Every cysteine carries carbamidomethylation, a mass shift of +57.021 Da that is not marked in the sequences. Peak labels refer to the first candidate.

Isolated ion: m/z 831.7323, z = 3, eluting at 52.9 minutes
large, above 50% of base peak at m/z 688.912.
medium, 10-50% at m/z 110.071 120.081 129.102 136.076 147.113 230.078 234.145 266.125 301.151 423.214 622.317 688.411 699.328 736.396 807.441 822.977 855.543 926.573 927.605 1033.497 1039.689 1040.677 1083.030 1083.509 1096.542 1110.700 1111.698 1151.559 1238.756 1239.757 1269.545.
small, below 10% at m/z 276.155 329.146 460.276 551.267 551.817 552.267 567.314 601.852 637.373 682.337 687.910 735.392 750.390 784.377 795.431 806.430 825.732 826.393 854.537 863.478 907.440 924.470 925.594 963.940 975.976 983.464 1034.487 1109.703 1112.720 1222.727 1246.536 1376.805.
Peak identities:
129.102	y1-H2O
110.071	H immonium
234.145	y2
1096.542	b11
147.113	y1
230.078	b3
120.081	F immonium
1033.497	y18²⁺
1269.545	y11
1083.030	y19²⁺
301.151	a4
699.328	y12²⁺
329.146	b4
825.732	precursor-H2O³⁺
983.464	b10
567.314	y5
975.976	y17²⁺
784.377	y14²⁺
795.431	y7
907.440	y16²⁺
682.337	y6
963.940	b18²⁺
924.470	y8
Sequence: GGDVVDHFVGIKDDDELDSFVSK
Match confidence: 0.99
PTMs: none | Molecular formula: C109H165N27O40 | Theoretical neutral mass: 2492.1707 Da | Precursor mass error: +1.7 ppm | Cleavages seen: 15 of 22 | Measured neutral mass: 2492.175 Da | Order not fixed by the main ion series: G1-D3, F8-V9, S19-V21

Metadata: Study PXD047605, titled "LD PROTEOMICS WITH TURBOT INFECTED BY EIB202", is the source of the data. The sample was taken from Scophthalmus maximus. Experimental condition: material: liver lipid droplets; time: 48 hours post-injection; treatment: PBS injection (control). Protease: trypsin. Fragmentation by HCD; spectra measured on Q Exactive HF.